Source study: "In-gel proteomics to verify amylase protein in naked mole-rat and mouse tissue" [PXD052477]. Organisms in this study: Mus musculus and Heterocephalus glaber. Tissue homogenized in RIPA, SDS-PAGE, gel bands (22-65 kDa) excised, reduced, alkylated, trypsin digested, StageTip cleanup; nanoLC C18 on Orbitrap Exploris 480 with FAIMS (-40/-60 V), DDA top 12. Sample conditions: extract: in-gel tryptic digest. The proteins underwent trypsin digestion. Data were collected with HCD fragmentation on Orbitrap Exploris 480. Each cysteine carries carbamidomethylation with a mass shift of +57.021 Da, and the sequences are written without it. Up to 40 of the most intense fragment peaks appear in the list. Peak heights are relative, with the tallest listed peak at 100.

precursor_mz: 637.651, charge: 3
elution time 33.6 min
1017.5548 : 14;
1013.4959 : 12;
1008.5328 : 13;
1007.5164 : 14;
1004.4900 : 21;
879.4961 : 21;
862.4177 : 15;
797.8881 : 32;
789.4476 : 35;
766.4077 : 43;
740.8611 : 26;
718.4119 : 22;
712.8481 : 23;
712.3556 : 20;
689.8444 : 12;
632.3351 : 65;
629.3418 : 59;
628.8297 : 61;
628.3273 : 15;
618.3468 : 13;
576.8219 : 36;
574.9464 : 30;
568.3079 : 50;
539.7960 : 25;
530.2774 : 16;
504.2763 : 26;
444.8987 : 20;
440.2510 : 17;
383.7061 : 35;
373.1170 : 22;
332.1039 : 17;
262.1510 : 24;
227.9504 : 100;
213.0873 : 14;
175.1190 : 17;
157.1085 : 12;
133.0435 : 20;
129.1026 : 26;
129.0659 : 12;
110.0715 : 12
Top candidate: MREIVHIQAGQCGNQIG [0.50] or MREIVHLQAGQCGNQIG [0.50]
I/L variants: identical fragment masses.
Neutral mass: 1909.931 Da
Peak identities (best match): imm H = 110.0715, AG internal = 129.0659, imm C(cam) = 133.0435, CGN internal = 332.1039, b6²⁺ = 383.7061, b7²⁺ = 440.2510, b8²⁺ = 504.2763, b4 = 530.2774, b9²⁺ = 539.7960, b10²⁺ = 568.3079, b5 = 629.3418, b11²⁺ = 632.3351, b12²⁺ = 712.3556, b13²⁺ = 740.8611, b6 = 766.4077, b14²⁺ = 797.8881, b7 = 879.4961